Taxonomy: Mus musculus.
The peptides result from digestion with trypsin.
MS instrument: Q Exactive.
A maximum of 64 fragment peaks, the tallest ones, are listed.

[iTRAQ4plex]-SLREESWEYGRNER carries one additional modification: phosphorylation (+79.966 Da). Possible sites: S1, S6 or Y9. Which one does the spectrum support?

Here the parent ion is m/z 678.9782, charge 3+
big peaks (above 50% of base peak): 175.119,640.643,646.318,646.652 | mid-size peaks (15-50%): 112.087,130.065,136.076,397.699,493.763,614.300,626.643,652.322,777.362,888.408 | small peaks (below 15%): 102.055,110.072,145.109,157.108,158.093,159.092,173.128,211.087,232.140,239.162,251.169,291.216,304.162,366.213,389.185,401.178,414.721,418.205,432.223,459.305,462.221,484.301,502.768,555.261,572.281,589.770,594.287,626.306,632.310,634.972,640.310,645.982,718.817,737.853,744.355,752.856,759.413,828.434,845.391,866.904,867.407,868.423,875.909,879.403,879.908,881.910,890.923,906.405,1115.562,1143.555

Localization to S6 is in line with y6 2+ at 397.699, y7 2+ at 462.221 and y8 2+ at 555.261; localization to Y9 is not. The ions b1 at 232.140, b3 2+ at 251.169 and b5 at 759.413 fit S6 and not S1. Site = S6; peptide = [iTRAQ4plex]-SLREES[Phospho]WEYGRNER.

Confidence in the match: confident, 99%
Ion assignments:
- 102.055: imm. E
- 112.087: imm. R-NH3
- 136.076: imm. Y
- 145.109: cleaved tag
- 157.108: y1-H2O
- 158.093: y1-NH3
- 159.092: imm. W
- 175.119: y1
- 232.140: b1
- 251.169: b3 2+
- 304.162: y2
- 389.185: y6-NH3 2+
- 397.699: y6 2+
- 401.178: y3-NH3
- 414.721: b6-H3PO4 2+
- 418.205: y3
- 462.221: y7 2+
- 484.301: b3-NH3
- 555.261: y8 2+
- 572.281: b8-H3PO4 2+
- 589.770: y9-H3PO4 2+
- 614.300: y5-NH3
- 646.318: precursor-H3PO4 3+
- 646.652: precursor-H3PO4 3+ 13C
- 718.817: y11-H3PO4 2+
- 759.413: b5
- 777.362: y6-NH3
- 828.434: b6-H3PO4
- 881.910: b13-H3PO4 2+
- 906.405: y7-NH3
- 1143.555: b8-H3PO4